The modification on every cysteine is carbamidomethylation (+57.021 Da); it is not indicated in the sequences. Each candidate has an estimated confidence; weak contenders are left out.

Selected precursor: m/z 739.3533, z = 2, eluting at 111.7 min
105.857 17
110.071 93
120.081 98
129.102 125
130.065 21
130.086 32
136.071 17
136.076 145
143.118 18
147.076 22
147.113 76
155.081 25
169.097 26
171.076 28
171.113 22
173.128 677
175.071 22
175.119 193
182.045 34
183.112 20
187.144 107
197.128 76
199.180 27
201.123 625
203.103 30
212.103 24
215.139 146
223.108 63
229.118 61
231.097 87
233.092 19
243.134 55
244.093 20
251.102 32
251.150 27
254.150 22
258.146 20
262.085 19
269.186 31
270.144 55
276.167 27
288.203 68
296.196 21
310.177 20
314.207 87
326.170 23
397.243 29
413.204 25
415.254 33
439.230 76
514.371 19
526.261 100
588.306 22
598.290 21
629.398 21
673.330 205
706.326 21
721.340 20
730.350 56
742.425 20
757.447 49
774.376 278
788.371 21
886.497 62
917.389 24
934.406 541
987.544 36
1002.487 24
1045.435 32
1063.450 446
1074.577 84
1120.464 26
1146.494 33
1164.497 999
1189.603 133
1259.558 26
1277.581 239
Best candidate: SLITQ(deam)CTFSYTR
Confidence: 0.99
Modified residues: deamidation on Q5 | Matched intensity: 77% | Backbone bonds with an ion: 10 of 11
Peak identities:
175.119 → y(1)+ +R
276.167 → y(2)+ +T
439.230 → y(3)+ +Y
526.261 → y(4)+ +S
673.330 → y(5)+ +F
774.376 → y(6)+ +T
934.406 → y(7)+ +C
1063.450 → y(8)+ +Q(deam)
1164.497 → y(9)+ +T
1277.581 → y(10)+ +I
201.123 → b(2)+ +SL
314.207 → b(3)+ +I
415.254 → b(4)+ +T
917.389 → y(7)-NH3+
1045.435 → y(8)-H2O+
1146.494 → y(9)-H2O+
183.112 → b(2)-H2O+
296.196 → b(3)-H2O+
397.243 → b(4)-H2O+
173.128 → a(2)+
730.350 → prec-H2O++
187.144 → int(IT-CO)
197.128 → int(IT-H2O)
203.103 → int(TQ(deam)-CO)
215.139 → int(IT)
223.108 → int(SY-CO)
231.097 → int(TQ(deam))
233.092 → int(SY-H2O)
251.102 → int(SY)
262.085 → int(CT)
120.081 → immonium F
136.076 → immonium Y

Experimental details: Recorded for this sample: organism: microbial mat metagenome (Epsilon- and Gammaproteobacteria); material: filamentous microbial biofilm; setting: shallow-water marine gas vent, about 3 m depth; extract: total protein, Laemmli buffer and urea, in-gel trypsin digest; method: label-free nanoLC-MS/MS, C18, Q Exactive HF, data-dependent acquisition. The proteins had been digested by trypsin.